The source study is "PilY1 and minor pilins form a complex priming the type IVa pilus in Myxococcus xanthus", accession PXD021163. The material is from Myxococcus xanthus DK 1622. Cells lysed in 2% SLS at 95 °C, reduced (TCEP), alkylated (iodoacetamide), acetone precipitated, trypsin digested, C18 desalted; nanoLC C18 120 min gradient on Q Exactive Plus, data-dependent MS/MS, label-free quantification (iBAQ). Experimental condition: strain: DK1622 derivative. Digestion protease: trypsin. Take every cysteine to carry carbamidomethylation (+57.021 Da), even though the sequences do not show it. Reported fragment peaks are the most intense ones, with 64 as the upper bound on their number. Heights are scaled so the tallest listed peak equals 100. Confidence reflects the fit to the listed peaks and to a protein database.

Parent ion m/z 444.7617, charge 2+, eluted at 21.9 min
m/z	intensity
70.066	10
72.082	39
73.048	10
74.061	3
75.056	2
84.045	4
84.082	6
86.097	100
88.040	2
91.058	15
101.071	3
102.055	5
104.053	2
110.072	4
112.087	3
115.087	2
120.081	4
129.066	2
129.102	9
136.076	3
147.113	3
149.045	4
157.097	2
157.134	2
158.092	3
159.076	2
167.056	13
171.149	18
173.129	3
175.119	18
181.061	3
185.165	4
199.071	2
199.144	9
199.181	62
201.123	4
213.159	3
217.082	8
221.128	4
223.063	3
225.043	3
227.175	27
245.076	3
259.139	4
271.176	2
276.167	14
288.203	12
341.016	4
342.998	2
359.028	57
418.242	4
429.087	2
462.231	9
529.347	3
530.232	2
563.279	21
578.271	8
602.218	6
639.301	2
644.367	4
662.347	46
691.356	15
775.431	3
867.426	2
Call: LIVTGETR
Confidence: 99%
Competing matches: -
PTMs: none; Elemental formula: C38H69N11O13; Precursor error: +1.4 ppm; Explained intensity: 58%; Bonds covered: 6 of 7
Matched peaks:
imm(V): 72.082
imm(T): 74.061
imm(E-H2O): 84.045
imm(L/I): 86.097
imm(E): 102.055
imm(R-NH3): 112.087
y1-NH3: 158.092
internal TG: 159.076
internal VT-CO: 173.129
y1: 175.119
internal IV-CO: 185.165
a2: 199.181
internal VT: 201.123
internal IV: 213.159
b2: 227.175
y2-NH3: 259.139
y2: 276.167
y4: 462.231
y5: 563.279
y6: 662.347
y7: 775.431